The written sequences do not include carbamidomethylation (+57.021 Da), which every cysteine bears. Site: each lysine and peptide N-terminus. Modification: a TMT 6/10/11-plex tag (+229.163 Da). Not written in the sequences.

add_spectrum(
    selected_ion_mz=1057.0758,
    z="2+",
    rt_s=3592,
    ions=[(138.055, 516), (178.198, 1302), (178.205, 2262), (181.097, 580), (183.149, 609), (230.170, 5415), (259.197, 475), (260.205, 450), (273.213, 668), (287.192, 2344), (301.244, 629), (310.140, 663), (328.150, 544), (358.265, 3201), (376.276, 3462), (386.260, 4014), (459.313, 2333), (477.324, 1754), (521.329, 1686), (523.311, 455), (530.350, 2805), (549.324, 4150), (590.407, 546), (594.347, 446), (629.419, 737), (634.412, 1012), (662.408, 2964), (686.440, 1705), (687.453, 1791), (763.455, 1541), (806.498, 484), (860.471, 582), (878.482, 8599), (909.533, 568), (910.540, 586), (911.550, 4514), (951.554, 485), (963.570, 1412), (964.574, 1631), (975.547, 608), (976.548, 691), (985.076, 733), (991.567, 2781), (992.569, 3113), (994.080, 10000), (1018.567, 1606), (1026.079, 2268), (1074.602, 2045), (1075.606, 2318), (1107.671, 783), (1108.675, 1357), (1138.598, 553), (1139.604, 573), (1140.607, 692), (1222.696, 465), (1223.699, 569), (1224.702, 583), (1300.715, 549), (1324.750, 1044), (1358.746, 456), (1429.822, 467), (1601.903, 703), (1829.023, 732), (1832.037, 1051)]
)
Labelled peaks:
376.276  y1 +K
523.311  y2 +M(ox)
594.347  y3 +A
975.547  y7
287.192  b1 +G
386.260  b2 +V
549.324  b3 +Y
662.408  b4 +L
763.455  b5 +T
878.482  b6 +D
991.567  b7 +I
1138.598  b8 +M(ox)
459.313  y2-CH4SO
530.350  y3-CH4SO
629.419  y4-CH4SO
686.440  y5-CH4SO
911.550  y7-CH4SO
860.471  b6-H2O
1074.602  b8-CH4SO
259.197  a1
358.265  a2
521.329  a3
634.412  a4
963.570  a7
230.170  intact tag
964.574  a7 M+1
976.548  y7 M+1
992.569  b7 M+1
1075.606  b8-CH4SO M+1
1139.604  b8 M+1
1140.607  b8 M+2
Candidate: GVYLTDIM(ox)PQGVAM(ox)K
Assignment confidence: more likely than not, 65%
Lower-ranked matches: GVYLTDIM(ox)QPGVAM(ox)K [less likely, 30%]
The order of two neighbouring residues is in doubt.
Precursor neutral mass: 2112.137 Da

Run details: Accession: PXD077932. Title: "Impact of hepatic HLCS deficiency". The analysed material came from Mus musculus. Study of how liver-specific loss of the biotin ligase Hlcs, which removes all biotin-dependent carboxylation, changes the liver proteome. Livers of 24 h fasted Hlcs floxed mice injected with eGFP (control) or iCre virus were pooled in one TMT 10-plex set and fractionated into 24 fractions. The sample: run type: fraction series; material: liver; genotype: Hlcs floxed; time: 24 h fasted; tmt mix: eGFP-injected control and iCre-injected Hlcs liver knockout; fraction: 8. The protease used was trypsin. MS instrument: Orbitrap Fusion Lumos | fragmentation: HCD.